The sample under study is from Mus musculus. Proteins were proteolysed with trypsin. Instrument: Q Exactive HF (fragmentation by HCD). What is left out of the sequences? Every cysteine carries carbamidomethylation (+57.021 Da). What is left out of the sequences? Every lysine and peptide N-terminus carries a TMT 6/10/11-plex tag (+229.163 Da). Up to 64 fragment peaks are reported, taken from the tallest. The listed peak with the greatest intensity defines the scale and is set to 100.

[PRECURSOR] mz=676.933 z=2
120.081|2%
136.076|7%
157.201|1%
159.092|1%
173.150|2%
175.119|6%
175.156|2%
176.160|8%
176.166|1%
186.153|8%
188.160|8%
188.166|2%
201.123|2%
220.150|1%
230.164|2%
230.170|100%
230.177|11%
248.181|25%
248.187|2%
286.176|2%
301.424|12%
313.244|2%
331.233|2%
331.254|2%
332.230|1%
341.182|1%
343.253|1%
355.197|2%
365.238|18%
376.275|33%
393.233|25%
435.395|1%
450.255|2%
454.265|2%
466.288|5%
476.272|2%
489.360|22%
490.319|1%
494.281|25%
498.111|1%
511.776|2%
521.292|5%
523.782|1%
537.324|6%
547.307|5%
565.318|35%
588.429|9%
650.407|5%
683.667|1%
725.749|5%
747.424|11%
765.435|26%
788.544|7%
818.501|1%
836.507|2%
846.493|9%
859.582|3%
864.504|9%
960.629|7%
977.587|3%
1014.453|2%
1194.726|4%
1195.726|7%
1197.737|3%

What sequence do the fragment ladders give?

The precursor appears at m/z 676.933 with charge 2+; its neutral mass is 1351.851 Da.

y ions read from the C-terminal end; the starting point is water plus a proton (19.018):
y1 376.275: +357.257 = K(+229.16)
y2 489.360: +113.085 = L/I
y3 588.429: +99.069 = V
y5 788.544: +200.115 = a gap, perhaps L/I + S, or T + V
y6 859.582: +71.038 = A
y7 960.629: +101.047 = T
Step from the final y ion to the whole peptide (MH+): 392.23 = Y with the terminal +229.16

b series, N-terminal residue first, counted from a proton (1.007):
b1 393.233: +392.226 = Y with the terminal +229.16
b2 494.281: +101.048 = T
b3 565.318: +71.037 = A
b5 765.435: +200.117 = a gap, perhaps L/I + S, or T + V
b6 864.504: +99.069 = V
b7 977.587: +113.083 = L/I
Taking water and the last b ion from MH+ leaves 357.26 = K(+229.16)

So far the sequence reads YTA[gap 200.117]VLK, with masses in place of the unread parts. Any L could be I.

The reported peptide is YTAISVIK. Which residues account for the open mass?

IS accounts for the 200.117 gap (calc. 200.116).
Calculated mass 1351.848 Da; observed 1351.851 Da.

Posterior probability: 99%
Fragment annotation:
mz,ion
136.076,immonium Y
201.123,int. IS
230.170,cleaved tag
286.176,int. TAI
365.238,a1+
376.275,y1+
393.233,b1+
466.288,a2+
476.272,b2-H2O+
489.360,y2+
494.281,b2+
537.324,a3+
547.307,b3-H2O+
565.318,b3+
588.429,y3+
747.424,b5-H2O+
765.435,b5+
788.544,y5+
836.507,a6+
846.493,b6-H2O+
859.582,y6+
864.504,b6+
960.629,y7+
977.587,b7+